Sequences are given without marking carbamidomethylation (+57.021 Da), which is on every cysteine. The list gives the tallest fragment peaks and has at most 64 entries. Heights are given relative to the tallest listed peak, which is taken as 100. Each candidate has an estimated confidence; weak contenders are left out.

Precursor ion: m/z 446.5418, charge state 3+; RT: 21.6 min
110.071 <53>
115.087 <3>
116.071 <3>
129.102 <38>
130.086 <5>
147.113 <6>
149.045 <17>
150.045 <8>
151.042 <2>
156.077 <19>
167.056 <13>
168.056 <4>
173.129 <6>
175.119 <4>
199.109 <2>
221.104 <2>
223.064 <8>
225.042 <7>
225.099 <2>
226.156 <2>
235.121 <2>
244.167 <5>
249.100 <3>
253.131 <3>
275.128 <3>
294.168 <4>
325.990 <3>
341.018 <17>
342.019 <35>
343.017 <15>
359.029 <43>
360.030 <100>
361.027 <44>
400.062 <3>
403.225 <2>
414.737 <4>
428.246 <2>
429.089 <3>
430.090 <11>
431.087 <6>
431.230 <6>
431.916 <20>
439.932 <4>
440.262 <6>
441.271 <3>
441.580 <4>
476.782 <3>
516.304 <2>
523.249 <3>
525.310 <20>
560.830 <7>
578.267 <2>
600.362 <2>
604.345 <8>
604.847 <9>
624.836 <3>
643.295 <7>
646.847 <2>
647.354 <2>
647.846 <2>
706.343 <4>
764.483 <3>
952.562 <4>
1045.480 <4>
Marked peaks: none made
Top hit: not identified
Observed mass: 1336.604 Da

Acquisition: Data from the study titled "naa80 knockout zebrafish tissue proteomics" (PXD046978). The sample under study is from Danio rerio. The sample: material: gut; genotype: wild type. The proteins had been digested by trypsin. Recorded with HCD fragmentation (instrument: Orbitrap Exploris 480).